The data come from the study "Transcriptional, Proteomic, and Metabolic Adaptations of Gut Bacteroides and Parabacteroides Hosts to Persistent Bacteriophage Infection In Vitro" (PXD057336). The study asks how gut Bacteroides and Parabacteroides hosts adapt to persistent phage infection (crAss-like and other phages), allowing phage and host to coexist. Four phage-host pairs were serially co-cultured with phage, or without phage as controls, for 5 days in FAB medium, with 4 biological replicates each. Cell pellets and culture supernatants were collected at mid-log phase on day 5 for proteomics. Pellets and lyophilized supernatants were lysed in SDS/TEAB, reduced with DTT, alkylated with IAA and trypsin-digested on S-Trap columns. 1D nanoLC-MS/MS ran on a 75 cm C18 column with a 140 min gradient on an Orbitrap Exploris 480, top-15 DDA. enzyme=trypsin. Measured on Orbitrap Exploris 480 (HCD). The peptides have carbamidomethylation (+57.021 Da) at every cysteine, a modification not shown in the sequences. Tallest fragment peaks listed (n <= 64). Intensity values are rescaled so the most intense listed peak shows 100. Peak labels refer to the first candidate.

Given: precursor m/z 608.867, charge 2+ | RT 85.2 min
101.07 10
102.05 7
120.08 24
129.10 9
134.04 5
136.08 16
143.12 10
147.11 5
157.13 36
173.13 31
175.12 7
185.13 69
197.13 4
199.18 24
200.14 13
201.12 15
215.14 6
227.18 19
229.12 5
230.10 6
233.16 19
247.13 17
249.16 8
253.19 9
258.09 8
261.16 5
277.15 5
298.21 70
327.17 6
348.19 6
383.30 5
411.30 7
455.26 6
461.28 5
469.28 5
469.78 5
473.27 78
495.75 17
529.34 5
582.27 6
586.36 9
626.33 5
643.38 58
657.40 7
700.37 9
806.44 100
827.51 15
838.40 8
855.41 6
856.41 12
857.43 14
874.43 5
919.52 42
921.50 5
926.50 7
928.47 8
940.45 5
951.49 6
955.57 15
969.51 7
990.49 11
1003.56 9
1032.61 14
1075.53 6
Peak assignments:
806.44,y8+
473.27,y5+
298.21,b3+
185.13,b2+
643.38,y7+
919.52,y9+
157.13,a2+
199.18,internal LL-CO
227.18,internal LL
136.08,Y immonium
201.12,y2-NH3+
1032.61,y10+
200.14,y2-H2O+
129.10,y1-H2O+
586.36,y6+
249.16,internal LY-CO
411.30,b4+
455.26,y5-H2O+
327.17,internal PGTA
147.11,y1+
383.30,a4+
277.15,internal LY
Proposed peptides:
1. ALLLYGLPGTAK 99%
Intensity explained: 62%; Bonds covered: 7 of 11; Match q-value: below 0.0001; Neutral mass: 1215.719 Da